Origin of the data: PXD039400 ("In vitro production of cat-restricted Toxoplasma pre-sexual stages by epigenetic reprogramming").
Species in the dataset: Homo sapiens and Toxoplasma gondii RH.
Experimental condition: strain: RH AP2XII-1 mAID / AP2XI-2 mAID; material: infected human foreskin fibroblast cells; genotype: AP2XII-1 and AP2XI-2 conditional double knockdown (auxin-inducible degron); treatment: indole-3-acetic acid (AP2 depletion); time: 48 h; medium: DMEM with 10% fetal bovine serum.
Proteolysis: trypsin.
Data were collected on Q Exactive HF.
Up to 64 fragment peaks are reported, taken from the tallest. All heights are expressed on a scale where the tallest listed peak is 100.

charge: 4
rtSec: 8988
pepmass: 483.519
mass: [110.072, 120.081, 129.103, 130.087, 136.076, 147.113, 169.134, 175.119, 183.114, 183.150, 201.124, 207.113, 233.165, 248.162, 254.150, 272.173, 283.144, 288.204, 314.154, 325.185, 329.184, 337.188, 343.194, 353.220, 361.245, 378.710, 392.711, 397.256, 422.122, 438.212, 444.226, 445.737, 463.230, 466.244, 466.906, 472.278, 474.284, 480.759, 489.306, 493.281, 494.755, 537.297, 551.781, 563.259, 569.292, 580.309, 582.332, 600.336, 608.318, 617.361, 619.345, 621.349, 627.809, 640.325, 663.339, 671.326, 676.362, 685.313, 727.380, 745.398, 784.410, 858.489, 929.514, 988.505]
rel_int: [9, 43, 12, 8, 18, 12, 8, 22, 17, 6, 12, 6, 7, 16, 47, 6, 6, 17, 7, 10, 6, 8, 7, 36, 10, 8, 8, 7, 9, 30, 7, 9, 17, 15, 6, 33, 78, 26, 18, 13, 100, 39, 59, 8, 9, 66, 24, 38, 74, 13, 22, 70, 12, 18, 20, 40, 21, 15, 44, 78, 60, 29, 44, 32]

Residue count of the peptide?
It contains 17 residues.

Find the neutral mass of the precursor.
With 1.00728 as the proton mass, (m/z − 1.00728) × 4 = 1930.047 Da.

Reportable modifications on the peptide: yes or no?
Negative.

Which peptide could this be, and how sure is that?
LPDHLAHFGINVQQLTK [99%]

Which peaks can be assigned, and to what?
- 110.072: imm(H)
- 120.081: imm(F)
- 129.103: y1-H2O
- 130.087: y1-NH3
- 147.113: y1
- 183.150: a2
- 248.162: y2
- 361.245: y3
- 392.711: b7 2+
- 463.230: b4
- 466.244: b8 2+
- 472.278: y8 2+
- 489.306: y4
- 494.755: b9 2+
- 600.336: y5-NH3
- 608.318: b11 2+
- 617.361: y5
- 671.326: internal PDHLAH
- 784.410: b7
- 988.505: b9